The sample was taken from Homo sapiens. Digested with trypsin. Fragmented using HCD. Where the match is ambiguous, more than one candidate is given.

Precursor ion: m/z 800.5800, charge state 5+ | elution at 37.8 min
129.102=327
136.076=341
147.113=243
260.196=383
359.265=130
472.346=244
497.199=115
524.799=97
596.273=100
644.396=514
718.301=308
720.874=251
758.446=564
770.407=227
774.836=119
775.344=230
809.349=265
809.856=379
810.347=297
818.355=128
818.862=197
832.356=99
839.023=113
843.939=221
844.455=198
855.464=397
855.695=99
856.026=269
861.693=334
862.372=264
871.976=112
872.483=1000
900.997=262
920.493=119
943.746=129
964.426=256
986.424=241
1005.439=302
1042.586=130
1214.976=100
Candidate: AGSYTSQHSYHSELSYQESFHSSINQGLNNGDLVLK selected as M+1, probability 0.85
Calculated mass: 3996.8515 Da
Intensity explained: 59%
Bond coverage: 12 of 35
Protein match: V-set and immunoglobulin domain-containing protein 8 (VSIG8, P0DPA2)
Location: 192-227
Organism: Homo sapiens
Neutral mass: 3997.864 Da (M+1 peak)
Stretches of unproven order: A1-H8, S9-E13, Y16-Q26, G27-L28, G31-D32
Fragment ions:
y1 +K 147.113
y2 +L 260.196
y3 +V 359.265
y4 +L 472.346
y6 +GD 644.396
y7 +N 758.446
y8 +N 872.483
y10 +GL 1042.586
b8 832.356
b13^2 718.301
b14^2 +L 774.836
b15^2 +S 818.355
y1-H2O 129.102
y8-NH3 855.464
b15-H2O^2 809.349
Y immonium 136.076
b14^2+i 775.344
b15-H2O^2+i 809.856
b15^2+i 818.862